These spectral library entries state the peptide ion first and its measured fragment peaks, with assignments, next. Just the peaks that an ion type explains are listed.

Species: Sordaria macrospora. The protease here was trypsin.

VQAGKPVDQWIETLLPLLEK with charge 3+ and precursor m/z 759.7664
159.089 56 immonium W
186.122 4 internal GK
211.107 13 b2-NH3
211.143 9 internal LP
215.139 6 internal TL
228.134 39 b2
257.160 4 internal AGK
299.171 7 b3
324.227 7 internal LLP
389.239 10 y3
430.167 4 internal DQW
453.271 8 internal PLLE
599.378 100 y5
626.287 6 internal PVDQW
712.455 38 y6
825.532 9 y7
923.484 49 b9
926.578 38 y8
1055.634 51 y9
1168.711 20 y10
Probability correct: 0.99

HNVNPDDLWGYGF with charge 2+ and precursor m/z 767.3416
120.081 26 immonium F
136.076 100 immonium Y
159.092 57 immonium W
166.086 26 y1
193.097 30 internal GY-CO
221.092 31 internal GY
223.107 50 y2
244.109 11 internal WG
252.109 17 b2
278.113 13 internal GYG
328.115 10 internal PDD
333.165 7 b3-H2O
351.176 11 b3
386.172 12 y3
425.181 16 y4-H2O
441.197 5 internal PDDL
465.220 36 b4
574.758 6 b10^2
629.272 5 y5
677.293 9 b6
774.322 9 b7-H2O
792.330 44 b7
877.416 9 a8
887.397 12 b8-H2O
888.385 9 b8-NH3
905.411 89 b8
1063.496 11 a9
1073.475 6 b9-H2O
1074.456 6 b9-NH3
1091.486 24 b9
1130.494 10 b10-H2O
1131.480 11 b10-NH3
1148.512 71 b10
1311.561 8 b11
Probability correct: 0.99